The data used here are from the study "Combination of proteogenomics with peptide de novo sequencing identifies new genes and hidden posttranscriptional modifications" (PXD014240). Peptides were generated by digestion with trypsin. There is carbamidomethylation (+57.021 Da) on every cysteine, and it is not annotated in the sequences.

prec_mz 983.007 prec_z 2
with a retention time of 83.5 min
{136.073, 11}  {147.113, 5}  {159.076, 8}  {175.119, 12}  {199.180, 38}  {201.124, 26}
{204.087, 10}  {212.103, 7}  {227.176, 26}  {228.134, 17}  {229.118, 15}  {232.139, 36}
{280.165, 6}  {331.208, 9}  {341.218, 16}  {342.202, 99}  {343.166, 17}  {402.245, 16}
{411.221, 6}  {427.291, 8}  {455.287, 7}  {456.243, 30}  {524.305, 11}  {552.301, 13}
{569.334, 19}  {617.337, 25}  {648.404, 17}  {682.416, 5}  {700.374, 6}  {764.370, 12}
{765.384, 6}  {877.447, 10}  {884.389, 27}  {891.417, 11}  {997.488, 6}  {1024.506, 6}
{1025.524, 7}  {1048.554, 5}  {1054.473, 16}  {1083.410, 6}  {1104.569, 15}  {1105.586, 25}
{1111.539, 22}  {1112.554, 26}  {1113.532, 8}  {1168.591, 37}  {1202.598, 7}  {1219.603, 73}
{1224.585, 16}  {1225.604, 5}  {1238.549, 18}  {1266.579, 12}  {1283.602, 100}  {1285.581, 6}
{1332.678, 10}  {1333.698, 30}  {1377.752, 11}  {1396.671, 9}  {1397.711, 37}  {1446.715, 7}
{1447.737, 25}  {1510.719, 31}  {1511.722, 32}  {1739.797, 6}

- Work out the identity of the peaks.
  y1 175.119, y2 232.139, y3 331.208, y4 402.245, y6 617.337, y7 764.370, y8 877.447, y9 1024.506, y10 1111.539, y11 1168.591, y12 1283.602, y13 1396.671, y14 1510.719, b2 227.176, b3 342.202, b4 455.287, b5 569.334, b6 682.416, y7-CH4SO 700.374, y12-CH4SO 1219.603, y12-NH3 1266.579, b5-NH3 552.301, a2 199.180, a4 427.291, internal ID-CO 201.124, internal IN 228.134, internal ID 229.118, internal INL 341.218, internal IDIN 456.243, y14 13C 1511.722

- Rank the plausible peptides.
  LIDINLN(deam)GSFLM(ox)SQAVGR (0.99)

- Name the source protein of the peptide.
  D-arabinitol 2-dehydrogenase (SMACR_06320, A0A8S8ZYX7), residues 222 to 239.

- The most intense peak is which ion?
  mz=1283.602; ion=y12; description=the last 12 residues (NGSFLMSQAVGR), charge 1+